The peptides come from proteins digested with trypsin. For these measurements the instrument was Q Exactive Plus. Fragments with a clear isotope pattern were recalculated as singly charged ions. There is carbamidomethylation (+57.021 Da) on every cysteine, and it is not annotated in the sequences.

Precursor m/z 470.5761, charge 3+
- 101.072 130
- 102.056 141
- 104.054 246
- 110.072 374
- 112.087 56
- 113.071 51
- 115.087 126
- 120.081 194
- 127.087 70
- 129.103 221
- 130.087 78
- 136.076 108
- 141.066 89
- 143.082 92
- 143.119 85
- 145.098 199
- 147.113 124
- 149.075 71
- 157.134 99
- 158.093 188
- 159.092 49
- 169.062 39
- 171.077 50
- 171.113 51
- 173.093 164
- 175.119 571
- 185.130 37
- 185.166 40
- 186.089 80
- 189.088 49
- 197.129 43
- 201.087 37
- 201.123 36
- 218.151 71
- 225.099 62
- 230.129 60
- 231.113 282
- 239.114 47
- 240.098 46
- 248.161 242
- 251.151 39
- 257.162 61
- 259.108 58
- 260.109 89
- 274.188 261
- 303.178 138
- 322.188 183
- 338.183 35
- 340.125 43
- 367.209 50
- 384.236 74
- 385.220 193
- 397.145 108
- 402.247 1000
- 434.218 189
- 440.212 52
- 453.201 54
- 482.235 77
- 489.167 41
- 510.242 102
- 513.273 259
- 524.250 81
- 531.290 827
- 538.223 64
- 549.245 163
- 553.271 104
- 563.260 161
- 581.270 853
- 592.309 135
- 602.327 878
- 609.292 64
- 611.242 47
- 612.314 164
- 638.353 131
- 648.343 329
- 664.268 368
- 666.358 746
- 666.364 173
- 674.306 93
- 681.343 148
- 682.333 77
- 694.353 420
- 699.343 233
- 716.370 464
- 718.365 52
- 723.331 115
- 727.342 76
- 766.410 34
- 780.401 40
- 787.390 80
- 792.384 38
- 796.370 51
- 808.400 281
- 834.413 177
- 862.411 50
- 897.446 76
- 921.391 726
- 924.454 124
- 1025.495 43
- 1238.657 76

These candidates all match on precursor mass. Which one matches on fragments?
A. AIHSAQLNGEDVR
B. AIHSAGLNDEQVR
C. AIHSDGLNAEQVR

Result: C, AIHSDGLNAEQVR. The b and y ions that match come to 4 for A, 7 for B and 12 for C.

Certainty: confident, 99%
Interpreted peaks:
Q immonium	101.07
E immonium	102.06
H immonium	110.07
R-NH3 immonium	112.09
internal-GL-CO	143.12
a2	157.13
y1-NH3	158.09
internal-GL	171.11
internal-AE-CO	173.09
y1	175.12
b2	185.13
internal-NA	186.09
internal-AE	201.09
internal-HS	225.10
internal-IH	251.15
y2-NH3	257.16
y2	274.19
b3	322.19
internal-IHS	338.18
internal-HSD	340.13
y3-H2O	384.24
y3-NH3	385.22
internal-HSDG	397.15
y3	402.25
b5	524.25
y4	531.29
a6	553.27
b6-H2O	563.26
b6	581.27
y5	602.33
a7	666.36
b7	694.35
y6-NH3	699.34
y6	716.37
a8	780.40
b8	808.40
b9-NH3	862.41